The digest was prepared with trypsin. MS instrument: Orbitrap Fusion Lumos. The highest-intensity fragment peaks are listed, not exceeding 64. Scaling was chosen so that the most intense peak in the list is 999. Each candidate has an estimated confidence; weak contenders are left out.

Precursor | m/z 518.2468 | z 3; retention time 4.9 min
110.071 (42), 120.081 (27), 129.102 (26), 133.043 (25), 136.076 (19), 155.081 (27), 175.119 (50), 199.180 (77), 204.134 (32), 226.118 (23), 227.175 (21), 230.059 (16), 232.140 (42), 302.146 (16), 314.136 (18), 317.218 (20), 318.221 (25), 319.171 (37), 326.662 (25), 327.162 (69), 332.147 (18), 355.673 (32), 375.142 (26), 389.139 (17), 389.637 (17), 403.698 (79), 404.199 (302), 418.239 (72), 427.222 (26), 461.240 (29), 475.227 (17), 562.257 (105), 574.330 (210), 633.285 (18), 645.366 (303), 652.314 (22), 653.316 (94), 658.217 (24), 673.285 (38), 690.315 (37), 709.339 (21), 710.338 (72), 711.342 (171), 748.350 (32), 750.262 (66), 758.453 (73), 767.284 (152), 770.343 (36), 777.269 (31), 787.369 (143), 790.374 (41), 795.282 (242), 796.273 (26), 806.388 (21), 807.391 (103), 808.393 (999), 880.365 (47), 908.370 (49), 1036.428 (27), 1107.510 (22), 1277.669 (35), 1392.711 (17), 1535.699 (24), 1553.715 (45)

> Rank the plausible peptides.
C[Carbamidomethyl]DSHGTHLAGVVSGR (confidence 0.99)

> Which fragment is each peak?
  645.366 y7
  795.282 b7
  574.330 y6
  767.284 a7
  758.453 y8
  418.239 y4
  175.119 y1
  908.370 b8
  880.365 a8
  110.071 H immonium
  232.140 y2
  319.171 y3
  1277.669 y13
  777.269 b7-18
  1036.428 b10
  133.043 a1
  658.217 b6
  389.139 b7-18^2
  302.146 y3-17